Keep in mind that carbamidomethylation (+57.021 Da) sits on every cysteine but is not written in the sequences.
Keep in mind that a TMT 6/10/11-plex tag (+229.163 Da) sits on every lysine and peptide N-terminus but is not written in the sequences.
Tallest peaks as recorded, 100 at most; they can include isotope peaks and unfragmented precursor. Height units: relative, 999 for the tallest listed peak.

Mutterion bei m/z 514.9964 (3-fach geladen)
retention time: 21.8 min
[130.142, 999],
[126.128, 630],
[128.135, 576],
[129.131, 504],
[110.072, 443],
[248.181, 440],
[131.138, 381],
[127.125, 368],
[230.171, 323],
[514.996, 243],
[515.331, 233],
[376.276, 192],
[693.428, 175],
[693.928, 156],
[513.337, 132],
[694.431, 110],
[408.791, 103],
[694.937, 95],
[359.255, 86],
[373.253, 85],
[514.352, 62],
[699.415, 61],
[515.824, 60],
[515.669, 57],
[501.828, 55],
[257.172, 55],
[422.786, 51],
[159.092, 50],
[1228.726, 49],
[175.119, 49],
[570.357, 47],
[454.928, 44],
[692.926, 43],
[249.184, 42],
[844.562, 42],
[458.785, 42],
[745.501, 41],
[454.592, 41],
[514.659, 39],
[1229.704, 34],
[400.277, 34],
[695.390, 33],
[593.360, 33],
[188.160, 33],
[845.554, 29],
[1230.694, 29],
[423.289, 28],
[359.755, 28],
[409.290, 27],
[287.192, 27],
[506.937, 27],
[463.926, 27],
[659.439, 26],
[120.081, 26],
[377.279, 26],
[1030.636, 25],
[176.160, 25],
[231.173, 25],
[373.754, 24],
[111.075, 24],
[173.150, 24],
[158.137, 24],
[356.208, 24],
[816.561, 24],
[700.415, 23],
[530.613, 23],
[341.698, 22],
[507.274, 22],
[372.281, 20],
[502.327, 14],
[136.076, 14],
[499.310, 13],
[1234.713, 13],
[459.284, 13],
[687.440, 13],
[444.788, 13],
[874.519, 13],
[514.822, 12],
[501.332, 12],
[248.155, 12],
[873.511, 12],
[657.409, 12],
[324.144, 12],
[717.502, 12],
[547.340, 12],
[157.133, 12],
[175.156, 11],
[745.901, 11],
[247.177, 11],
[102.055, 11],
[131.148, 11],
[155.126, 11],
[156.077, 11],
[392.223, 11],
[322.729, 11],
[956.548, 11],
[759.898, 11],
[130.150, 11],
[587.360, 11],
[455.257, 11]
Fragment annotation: reporter 130.142 | reporter 126.128 | reporter 128.135 | reporter 129.131 | imm. H 110.072 | reporter 131.138 | reporter 127.125 | intact tag 230.171 | parent+++ 514.996 | parent+++ iso1 515.331 | y1 376.276 | y2 513.337 | y1-NH3 359.255 | b3++ 373.253 | y3 699.415 | parent+++ iso2 515.669 | y2++ 257.172 | b4++ 422.786 | imm. W 159.092 | b4 844.562 | b3 745.501 | b4++ iso1 423.289 | y1 iso1 377.279 | b5 1030.636 | intact tag iso1 231.173 | b3++ iso1 373.754 | imm. H iso1 111.075 | y3 iso1 700.415 | y3-NH3++ 341.698 | a3 717.502 | reporter 131.148 | b2++ 322.729 | y6 956.548
Ranked matches:
1. KGTVWHK, very likely
Calculated mass: 1541.9651 Da
Error: +1.5 ppm
Intensity explained: 69%
Protein: Four and a half LIM domains protein 1 (FHL1, Q13642)

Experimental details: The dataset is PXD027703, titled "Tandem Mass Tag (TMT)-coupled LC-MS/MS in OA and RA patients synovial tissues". The sample material stems from Homo sapiens. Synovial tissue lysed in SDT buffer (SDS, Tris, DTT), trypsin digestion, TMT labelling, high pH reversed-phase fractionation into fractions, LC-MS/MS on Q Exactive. Experimental condition: run type: fraction series; material: synovial tissue; mixed groups: rheumatoid arthritis pools and osteoarthritis pools; extract: high pH reversed-phase peptide fraction. Proteolysis: trypsin. Measured on Q Exactive (HCD).